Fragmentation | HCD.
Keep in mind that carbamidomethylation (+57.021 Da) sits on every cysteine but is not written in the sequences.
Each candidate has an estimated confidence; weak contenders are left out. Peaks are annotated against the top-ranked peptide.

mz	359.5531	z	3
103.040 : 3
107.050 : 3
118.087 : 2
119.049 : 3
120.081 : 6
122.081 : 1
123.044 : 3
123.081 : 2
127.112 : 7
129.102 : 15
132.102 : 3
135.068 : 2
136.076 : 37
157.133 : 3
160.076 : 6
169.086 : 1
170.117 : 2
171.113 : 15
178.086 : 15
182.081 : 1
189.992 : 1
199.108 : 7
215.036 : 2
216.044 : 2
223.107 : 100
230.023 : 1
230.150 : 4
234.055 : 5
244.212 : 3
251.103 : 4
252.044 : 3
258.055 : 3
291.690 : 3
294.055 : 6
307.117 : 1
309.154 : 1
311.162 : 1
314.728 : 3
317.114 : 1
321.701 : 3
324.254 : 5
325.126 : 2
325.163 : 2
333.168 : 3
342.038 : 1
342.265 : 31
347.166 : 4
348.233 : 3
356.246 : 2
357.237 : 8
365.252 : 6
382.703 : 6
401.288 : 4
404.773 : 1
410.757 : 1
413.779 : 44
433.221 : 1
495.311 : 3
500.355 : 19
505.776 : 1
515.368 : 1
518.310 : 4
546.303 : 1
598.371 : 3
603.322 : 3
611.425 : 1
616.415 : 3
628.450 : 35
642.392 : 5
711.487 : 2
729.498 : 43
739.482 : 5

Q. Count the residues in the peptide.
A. The peptide is 9 residues long.

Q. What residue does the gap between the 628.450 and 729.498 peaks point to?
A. Gap 101.048: threonine (T), residue mass 101.048.

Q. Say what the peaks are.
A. 132.102 y1 | 136.076 immonium Y | 171.113 int PT-CO | 199.108 int PT | 223.107 a2 | 230.150 int TK | 251.103 b2 | 314.728 y5(2+) | 356.246 y6-H2O(2+) | 365.252 y6(2+) | 401.288 y3 | 404.773 y7-H2O(2+) | 413.779 y7(2+) | 495.311 y8(2+) | 500.355 y4 | 611.425 y5-NH3 | 628.450 y5 | 711.487 y6-H2O | 729.498 y6

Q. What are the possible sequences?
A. SYPTKVRLI, 0.99